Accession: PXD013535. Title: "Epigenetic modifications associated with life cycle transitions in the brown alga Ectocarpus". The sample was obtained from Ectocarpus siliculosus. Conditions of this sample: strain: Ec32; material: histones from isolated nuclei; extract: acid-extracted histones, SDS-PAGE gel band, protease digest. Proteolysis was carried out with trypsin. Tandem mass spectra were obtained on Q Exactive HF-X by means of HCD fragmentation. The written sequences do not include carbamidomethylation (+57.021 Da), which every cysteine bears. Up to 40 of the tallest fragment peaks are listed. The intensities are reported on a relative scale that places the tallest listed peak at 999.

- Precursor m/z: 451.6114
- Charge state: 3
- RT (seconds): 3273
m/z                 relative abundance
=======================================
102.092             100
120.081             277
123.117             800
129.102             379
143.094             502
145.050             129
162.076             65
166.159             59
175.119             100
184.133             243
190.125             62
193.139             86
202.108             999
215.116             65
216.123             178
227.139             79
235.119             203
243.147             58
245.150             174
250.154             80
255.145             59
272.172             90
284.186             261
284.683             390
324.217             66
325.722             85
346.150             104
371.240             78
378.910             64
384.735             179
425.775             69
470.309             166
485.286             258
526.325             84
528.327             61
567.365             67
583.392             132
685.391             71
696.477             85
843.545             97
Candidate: FKPHFLIVVPR, 99%
Precursor error: -0.4 ppm; Bond coverage: 7 of 10; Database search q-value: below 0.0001; Taxon: Ectocarpus siliculosus; Stretches of unproven order: F1-H4
Fragment ions:
ion	m/z
y1	175.12
y2	272.17
y3	371.24
y4	470.31
y5	583.39
y6	696.48
y7	843.55
y2-NH3	255.15
immonium F	120.08